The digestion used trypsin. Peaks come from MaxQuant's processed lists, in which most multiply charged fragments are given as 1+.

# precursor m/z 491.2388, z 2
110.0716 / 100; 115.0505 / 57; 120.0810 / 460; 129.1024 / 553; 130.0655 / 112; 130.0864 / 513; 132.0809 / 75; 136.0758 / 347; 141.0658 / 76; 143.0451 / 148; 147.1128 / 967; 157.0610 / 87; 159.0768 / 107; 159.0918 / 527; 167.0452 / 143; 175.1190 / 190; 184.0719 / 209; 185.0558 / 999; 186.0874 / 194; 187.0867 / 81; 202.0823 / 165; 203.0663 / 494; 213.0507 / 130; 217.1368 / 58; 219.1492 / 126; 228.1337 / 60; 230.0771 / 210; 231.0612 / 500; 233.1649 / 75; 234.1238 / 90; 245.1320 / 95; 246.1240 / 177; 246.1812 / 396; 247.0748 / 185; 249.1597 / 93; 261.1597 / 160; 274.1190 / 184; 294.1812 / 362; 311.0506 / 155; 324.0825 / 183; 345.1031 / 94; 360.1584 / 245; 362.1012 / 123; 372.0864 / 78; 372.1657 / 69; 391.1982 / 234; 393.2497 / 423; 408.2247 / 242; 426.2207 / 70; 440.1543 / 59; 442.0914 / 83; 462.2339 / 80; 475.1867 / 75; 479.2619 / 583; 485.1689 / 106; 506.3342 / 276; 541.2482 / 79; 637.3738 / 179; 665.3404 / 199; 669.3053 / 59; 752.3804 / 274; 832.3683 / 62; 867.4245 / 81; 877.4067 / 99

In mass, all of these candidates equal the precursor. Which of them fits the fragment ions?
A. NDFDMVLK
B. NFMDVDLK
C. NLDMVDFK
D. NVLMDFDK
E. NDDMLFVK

Candidate E. Match counts for b and y ions: 3 for A, 2 for B, 4 for C, 2 for D and 8 for E.

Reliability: almost certain
Peaks accounted for:
120.0810	imm F
129.1024	y1-H2O
130.0864	y1-NH3
147.1128	y1
202.0823	a2
213.0507	b2-NH3
230.0771	b2
246.1812	y2
345.1031	b3
360.1584	internal-DML
362.1012	internal-DDM
393.2497	y3
475.1867	internal-DDML
506.3342	y4
637.3738	y5
867.4245	y7